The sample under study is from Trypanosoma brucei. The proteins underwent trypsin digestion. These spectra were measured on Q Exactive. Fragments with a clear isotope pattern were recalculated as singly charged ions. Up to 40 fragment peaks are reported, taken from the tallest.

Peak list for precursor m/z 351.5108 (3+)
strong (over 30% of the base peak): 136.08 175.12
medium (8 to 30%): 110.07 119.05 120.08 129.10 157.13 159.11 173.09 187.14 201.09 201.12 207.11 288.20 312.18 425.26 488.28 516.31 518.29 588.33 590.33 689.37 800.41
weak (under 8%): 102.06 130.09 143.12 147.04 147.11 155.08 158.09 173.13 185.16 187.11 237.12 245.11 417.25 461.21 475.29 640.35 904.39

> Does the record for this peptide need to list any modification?
Nope.

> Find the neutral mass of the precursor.
1051.511 Da, found by subtracting 1.00728 from the m/z and multiplying the difference by 3.

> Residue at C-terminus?
R (arginine).

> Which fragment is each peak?
Imm-E: 102.06
Imm-H: 110.07
Imm-Y: 136.08
y1-NH3: 158.09
AE-CO internal: 173.09
y1: 175.12
AE internal: 201.09
a2: 207.11
y2: 312.18
y3: 425.26
y4: 588.33
y5: 689.37
y6-H2O: 800.41

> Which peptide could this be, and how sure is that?
YAETYLHR
ID confidence: confident

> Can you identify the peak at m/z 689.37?
m/z 689.37 corresponds to y5, i.e. the last 5 residues (TYLHR), charge 1+.